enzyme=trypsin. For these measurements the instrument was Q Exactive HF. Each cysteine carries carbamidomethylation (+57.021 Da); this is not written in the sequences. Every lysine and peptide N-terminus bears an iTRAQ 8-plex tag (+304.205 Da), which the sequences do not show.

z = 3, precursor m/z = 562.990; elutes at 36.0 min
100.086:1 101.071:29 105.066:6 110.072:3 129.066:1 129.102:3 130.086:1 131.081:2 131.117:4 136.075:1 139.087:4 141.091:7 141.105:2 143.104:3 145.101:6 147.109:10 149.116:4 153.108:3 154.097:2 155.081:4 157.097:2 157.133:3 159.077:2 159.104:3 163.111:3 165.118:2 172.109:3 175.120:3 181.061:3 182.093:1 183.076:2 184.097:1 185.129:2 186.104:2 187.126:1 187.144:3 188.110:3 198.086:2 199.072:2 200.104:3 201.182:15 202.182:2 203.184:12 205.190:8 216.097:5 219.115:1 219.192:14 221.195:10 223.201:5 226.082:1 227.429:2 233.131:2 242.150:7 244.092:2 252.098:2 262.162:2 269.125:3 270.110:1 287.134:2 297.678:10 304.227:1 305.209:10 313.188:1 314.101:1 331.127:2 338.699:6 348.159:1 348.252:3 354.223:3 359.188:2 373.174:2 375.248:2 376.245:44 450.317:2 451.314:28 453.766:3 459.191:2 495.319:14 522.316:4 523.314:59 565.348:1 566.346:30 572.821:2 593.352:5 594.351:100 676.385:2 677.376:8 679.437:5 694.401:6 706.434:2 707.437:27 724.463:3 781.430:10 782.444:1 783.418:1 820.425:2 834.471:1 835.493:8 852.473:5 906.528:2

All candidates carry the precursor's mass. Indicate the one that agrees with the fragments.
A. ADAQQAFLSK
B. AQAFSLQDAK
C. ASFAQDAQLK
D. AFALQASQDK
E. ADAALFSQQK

AFALQASQDK, labeled D. Matching b and y ions: 2 for A, 2 for B, 2 for C, 11 for D and 4 for E.

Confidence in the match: 0.99
Labelled peaks: 451.314 [y(1) +K], 566.346 [y(2) +D], 694.401 [y(3) +Q], 781.430 [y(4) +S], 852.473 [y(5) +A], 376.245 [b(1) +A], 523.314 [b(2) +F], 594.351 [b(3) +A], 707.437 [b(4) +L], 835.493 [b(5) +Q], 906.528 [b(6) +A], 676.385 [y(3)-H2O], 677.376 [y(3)-NH3], 338.699 [y(3)-H2O²⁺], 834.471 [y(5)-H2O], 348.252 [a(1)], 495.319 [a(2)], 679.437 [a(4)], 131.081 [internal AS-CO], 157.133 [internal AL-CO], 159.077 [internal AS], 172.109 [internal QA-CO], 185.129 [internal AL], 198.086 [internal SQ-H2O], 200.104 [internal QA], 216.097 [internal SQ], 242.150 [internal LQ], 244.092 [internal QD], 269.125 [internal QAS-H2O], 287.134 [internal QAS], 101.071 [Imm-Q], 305.209 [intact tag]